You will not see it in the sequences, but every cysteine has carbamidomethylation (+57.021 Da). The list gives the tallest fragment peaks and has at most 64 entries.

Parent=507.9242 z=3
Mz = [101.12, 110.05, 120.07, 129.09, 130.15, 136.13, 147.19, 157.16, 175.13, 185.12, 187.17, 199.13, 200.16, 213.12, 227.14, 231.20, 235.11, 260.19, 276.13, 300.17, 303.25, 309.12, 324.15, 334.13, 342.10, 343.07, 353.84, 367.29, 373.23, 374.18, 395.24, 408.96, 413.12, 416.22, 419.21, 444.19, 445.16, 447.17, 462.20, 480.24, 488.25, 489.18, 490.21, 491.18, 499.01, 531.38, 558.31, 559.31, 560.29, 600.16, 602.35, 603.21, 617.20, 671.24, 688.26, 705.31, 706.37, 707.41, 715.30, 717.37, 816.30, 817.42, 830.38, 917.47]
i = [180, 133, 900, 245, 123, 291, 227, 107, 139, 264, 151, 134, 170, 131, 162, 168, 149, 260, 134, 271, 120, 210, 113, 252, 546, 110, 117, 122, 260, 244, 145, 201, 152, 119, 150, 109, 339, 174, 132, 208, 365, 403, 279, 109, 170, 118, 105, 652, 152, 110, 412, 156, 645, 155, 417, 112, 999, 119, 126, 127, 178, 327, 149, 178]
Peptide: DPEFQAQFADLLK
Est. probability: 0.98
Explained intensity: 47% | Bond coverage: 10 of 12 | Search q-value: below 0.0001 | Residues whose order the peaks leave open: D1-P2, A6-Q7
Assignments: 120.07 -> imm(F), 129.09 -> y1-H2O, 147.19 -> y1, 185.12 -> a2, 213.12 -> b2, 260.19 -> y2, 342.10 -> b3, 353.84 -> y6++, 373.23 -> y3, 488.25 -> y4, 489.18 -> b4, 559.31 -> y5, 560.29 -> y5 M+1, 600.16 -> b5-NH3, 617.20 -> b5, 688.26 -> b6 or b12++, 706.37 -> y6, 707.41 -> y6 M+1, 816.30 -> b7

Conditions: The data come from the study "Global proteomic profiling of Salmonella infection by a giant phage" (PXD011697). Species: Salmonella phage SPN3US. The digesting enzyme was trypsin. Analysis was carried out on Orbitrap Fusion Lumos. Fragment masses are of low resolution, good to about 0.5 m/z.